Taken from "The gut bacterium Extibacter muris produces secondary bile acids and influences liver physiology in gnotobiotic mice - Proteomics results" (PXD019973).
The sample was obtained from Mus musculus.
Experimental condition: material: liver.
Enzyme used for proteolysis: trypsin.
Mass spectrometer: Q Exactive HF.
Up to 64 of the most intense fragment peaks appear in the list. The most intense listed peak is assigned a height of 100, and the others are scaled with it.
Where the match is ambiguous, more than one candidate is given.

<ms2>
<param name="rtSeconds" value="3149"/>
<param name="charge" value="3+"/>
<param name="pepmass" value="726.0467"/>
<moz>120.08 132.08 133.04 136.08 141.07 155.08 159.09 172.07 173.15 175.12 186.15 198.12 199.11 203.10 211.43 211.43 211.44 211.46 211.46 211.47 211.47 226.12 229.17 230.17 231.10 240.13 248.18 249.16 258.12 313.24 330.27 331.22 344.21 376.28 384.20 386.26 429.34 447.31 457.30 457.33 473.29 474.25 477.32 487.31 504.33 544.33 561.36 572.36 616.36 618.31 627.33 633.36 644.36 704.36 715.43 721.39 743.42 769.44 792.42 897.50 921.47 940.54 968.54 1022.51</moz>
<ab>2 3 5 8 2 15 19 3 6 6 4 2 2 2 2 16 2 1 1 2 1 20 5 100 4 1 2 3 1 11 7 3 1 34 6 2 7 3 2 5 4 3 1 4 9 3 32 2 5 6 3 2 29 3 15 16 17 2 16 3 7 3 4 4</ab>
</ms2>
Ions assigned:
cleaved tag	230.17
y1	376.28
y3	561.36
b4	644.36
internal PGA	226.12
W immonium	159.09
b5	743.42
y5	792.42
y4	721.39
a5	715.43
y2	504.33
y6	921.47
a4	616.36
C(cam) immonium	133.04
y7	1022.51
b8	968.54
y2-NH3	487.31
b7	897.50
a8	940.54
b2	172.07
b4-NH3	627.33
y3-NH3	544.33
y4-NH3	704.36
internal DK[TMT6plex]V	572.36
Match: GNDK[TMT6plex]VPGAWTEAC[Carbamidomethyl]GQK[TMT6plex] 99%
Mods: a TMT 6/10/11-plex tag on K4, carbamidomethylation on C13 and a TMT 6/10/11-plex tag on K16
Molecular formula: C88[13C]8H152N24[15N]2O29S
Precursor mass error: +1.6 ppm
Explained intensity: 69%
Bond coverage: 12 of 15
Order not fixed by the main ion series: G1-N2, D3-K4, P6-G7